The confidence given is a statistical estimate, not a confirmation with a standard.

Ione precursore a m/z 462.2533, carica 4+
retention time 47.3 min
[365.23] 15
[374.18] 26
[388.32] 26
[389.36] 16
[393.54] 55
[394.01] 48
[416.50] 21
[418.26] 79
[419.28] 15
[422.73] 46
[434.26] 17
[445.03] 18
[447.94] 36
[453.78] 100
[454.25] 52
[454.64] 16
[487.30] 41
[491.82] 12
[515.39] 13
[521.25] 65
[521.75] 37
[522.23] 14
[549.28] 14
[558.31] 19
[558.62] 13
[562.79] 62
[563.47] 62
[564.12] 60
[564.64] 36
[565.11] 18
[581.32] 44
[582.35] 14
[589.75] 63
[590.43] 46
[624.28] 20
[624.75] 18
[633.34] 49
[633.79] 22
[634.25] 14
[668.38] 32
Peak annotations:
y3 374.18
y4 487.30
y9++ 521.25
y10++ 589.75
y11++ 633.34
b1 418.26
b2 581.32
b3 668.38
b1 isotope 419.28
b2 isotope 582.35
Leading candidate: (+304.21)-LYSHDRPADLAQR (confidence 0.98)
Elemental formula: C74[13C]7H129N23[15N]2O24; Monoisotopic mass: 1844.9818 Da; Intensity explained: 31%; Bonds covered: 6 of 12; From protein: N-acetyltransferase domain-containing protein (KY5_0339, A0A291Q1H0); Location: 78-90; Observed mass: 1844.984 Da; Residues the ladder does not order: D5-D9, A11-R13

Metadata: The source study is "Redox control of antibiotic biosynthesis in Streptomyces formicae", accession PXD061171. Organism: Streptomyces formicae. Conditions of this sample: material: whole-cell biomass; medium: SFM agar; time: 5 days growth. Cleavage enzyme: trypsin. Instrument: Orbitrap Eclipse, CID. Expect fragment mass errors of up to 0.5 m/z.